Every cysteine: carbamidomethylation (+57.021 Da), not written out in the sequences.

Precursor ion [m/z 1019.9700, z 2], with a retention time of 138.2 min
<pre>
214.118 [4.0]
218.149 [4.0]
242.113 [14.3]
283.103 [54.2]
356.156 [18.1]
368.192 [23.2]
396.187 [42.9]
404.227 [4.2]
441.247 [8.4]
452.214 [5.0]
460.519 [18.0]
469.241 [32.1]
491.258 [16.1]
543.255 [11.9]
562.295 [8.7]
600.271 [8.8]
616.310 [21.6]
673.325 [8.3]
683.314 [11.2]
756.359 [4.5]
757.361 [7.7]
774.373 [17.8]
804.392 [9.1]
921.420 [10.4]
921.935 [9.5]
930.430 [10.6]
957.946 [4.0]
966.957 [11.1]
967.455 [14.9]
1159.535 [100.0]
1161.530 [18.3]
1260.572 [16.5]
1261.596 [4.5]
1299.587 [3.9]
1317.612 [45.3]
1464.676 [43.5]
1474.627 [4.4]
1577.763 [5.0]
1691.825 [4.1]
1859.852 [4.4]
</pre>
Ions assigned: [(218.149, "y2"), (404.227, "y3"), (491.258, "y4"), (562.295, "y5"), (673.325, "y6-17"), (804.392, "y7"), (1159.535, "y10"), (1260.572, "y11"), (1299.587, "y12-18"), (1317.612, "y12"), (1464.676, "y13"), (1577.763, "y14"), (1691.825, "y15")]
Top candidate: (ac)-M(ox)ASNIFGTPEENQASWAK (fairly high, 90%)
Calculated monoisotopic mass: 2037.9102 Da
Intensity explained: 40%
Organism: Homo sapiens
Measured neutral mass: 2037.925 Da
Residues the ladder does not order: M1-S3, P9-E11, N12-Q13, A17-K18

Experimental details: In terms of species, the sample is from Homo sapiens. The sample: strain: U2OS; material: whole cell lysate; method: SILAC (light vs heavy arginine), Q Exactive Top10 DDA. The proteins had been digested by trypsin. Fragmentation was done with HCD.